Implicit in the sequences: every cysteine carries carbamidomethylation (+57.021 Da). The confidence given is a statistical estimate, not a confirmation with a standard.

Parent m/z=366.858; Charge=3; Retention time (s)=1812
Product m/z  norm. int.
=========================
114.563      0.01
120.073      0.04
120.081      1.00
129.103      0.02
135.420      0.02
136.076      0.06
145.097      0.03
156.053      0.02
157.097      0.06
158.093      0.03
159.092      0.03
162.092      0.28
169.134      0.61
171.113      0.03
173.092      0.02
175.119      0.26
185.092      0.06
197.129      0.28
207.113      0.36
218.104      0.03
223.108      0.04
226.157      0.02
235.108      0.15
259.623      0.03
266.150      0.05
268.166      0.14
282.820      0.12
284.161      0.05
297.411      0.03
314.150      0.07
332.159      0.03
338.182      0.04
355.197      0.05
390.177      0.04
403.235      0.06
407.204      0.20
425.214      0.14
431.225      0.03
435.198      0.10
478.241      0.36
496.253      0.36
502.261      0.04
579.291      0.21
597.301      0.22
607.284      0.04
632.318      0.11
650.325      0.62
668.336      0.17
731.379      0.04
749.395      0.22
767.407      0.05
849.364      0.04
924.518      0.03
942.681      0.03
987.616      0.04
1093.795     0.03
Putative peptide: FSPVATASYR (almost certain)
Mods: none
Chemical formula: C50H75N13O15
Theoretical neutral mass: 1097.5506 Da
Share of listed intensity explained: 83%
Protein match: DNA-directed RNA polymerases I and III subunit RPAC1 (POLR1C, O15160)
Residues: 225-234
Taxon: Homo sapiens
Observed mass: 1097.552 Da
Residues the ladder does not order: F1-S2
Peak identities:
175.119: y(1)
338.182: y(2)
425.214: y(3)
496.253: y(4)
597.301: y(5)
668.336: y(6)
767.407: y(7)
235.108: b(2)
332.159: b(3)
431.225: b(4)
502.261: b(5)
158.093: y(1)-NH3
407.204: y(3)-H2O
478.241: y(4)-H2O
579.291: y(5)-H2O
650.325: y(6)-H2O
749.395: y(7)-H2O
314.150: b(3)-H2O
207.113: a(2)
403.235: a(4)
145.097: int(AT-CO)
157.097: int(SP-CO)
169.134: int(PV-CO)
171.113: int(VA)
173.092: int(AT)
185.092: int(SP)
197.129: int(PV)
266.150: int(SPV-H2O)
268.166: int(PVA)
284.161: int(SPV)
355.197: int(SPVA)
120.081: Imm-F
136.076: Imm-Y

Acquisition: Taxon: Homo sapiens. Cleaved with trypsin. Note that fragmentation was by HCD.